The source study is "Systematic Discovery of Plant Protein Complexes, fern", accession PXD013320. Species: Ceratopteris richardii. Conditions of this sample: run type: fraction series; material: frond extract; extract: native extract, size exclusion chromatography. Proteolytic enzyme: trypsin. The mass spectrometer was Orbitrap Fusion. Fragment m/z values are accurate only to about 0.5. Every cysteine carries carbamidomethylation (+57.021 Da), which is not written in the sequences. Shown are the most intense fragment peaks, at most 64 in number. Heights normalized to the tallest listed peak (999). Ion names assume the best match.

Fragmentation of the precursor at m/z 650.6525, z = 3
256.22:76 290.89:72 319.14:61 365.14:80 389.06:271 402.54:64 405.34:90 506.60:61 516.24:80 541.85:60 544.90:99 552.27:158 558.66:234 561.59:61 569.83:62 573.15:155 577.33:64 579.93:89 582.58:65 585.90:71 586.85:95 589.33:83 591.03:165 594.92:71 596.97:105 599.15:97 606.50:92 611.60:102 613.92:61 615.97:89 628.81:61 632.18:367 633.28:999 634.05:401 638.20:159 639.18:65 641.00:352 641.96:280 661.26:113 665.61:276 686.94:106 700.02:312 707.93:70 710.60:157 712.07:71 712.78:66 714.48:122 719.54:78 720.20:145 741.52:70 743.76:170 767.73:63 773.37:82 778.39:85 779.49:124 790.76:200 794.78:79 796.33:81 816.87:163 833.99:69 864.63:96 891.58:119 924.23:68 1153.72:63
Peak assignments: 405.34 y4; 552.27 y5; 665.61 y6; 778.39 y7; 719.54 b6; 586.85 b11^2; 700.02 b13^2; 773.37 b14^2; 816.87 b15^2; 516.24 b5-NH3; 891.58 y8 or b8
Candidates, best first: {"GQM(+15.99)EAWDGPALLLFSNGK": 0.90}
Molecular formula: C87H132N22O27S
Protein match: glutamate synthase (ferredoxin) (KP509_38G027700, A0A8T2Q2J3)
Taxon: Ceratopteris richardii
Precursor neutral mass: 1948.936 Da
Residues the ladder does not order: G1-W6, D7-L11, N16-K18